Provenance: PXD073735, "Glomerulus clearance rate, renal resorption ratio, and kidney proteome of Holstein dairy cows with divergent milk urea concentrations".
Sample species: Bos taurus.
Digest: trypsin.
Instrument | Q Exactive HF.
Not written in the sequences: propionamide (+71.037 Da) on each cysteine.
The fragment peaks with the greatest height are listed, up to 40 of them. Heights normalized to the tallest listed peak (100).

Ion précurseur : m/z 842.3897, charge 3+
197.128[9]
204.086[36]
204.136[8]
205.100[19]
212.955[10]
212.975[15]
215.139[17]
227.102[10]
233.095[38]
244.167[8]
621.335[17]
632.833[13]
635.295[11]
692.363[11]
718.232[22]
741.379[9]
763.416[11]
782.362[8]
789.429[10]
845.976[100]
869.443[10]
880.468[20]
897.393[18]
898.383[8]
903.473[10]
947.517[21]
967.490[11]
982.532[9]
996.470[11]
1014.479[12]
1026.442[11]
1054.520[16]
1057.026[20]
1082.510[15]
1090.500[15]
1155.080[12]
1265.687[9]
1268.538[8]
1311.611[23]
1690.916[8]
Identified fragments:
  880.47 y8
  967.49 y9
  1054.52 y10
  632.83 y12^2
  1090.50 y20^2
  233.10 b2
  205.10 a2
  718.23 int(PEDCSD)
Best hit: TMLPEDCSDPTPLSSPLSGVHDR (90%)
Precursor mass error: -4.0 ppm; Matched intensity: 24%; Cleavages seen: 6 of 22; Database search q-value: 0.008; Organism: Bos taurus